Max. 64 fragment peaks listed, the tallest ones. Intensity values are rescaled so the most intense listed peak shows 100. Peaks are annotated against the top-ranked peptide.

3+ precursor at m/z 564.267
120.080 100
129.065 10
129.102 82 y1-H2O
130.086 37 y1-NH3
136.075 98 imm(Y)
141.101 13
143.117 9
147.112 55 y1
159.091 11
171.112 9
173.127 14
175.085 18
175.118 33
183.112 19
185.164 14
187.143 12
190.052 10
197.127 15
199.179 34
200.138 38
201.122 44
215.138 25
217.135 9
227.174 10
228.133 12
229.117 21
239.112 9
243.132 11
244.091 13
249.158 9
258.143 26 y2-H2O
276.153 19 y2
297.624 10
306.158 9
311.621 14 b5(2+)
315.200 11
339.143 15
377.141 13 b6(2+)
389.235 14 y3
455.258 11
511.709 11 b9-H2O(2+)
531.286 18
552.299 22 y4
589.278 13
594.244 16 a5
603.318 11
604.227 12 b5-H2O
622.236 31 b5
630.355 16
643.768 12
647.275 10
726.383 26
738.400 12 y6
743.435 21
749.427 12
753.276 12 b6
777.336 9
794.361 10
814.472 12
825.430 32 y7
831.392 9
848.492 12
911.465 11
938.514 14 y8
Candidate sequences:
1. MDHTHMLSSVYLEK (almost certain)
Formula: C73H115N19O23S2; Theoretical neutral mass: 1689.7855 Da; Organism: Sparus aurata

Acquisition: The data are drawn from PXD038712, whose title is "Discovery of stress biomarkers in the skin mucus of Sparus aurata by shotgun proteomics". This one is from Sparus aurata. Sample details: material: skin mucus; treatment: hypoxia. Proteolysis was carried out with trypsin. Spectra from Q Exactive.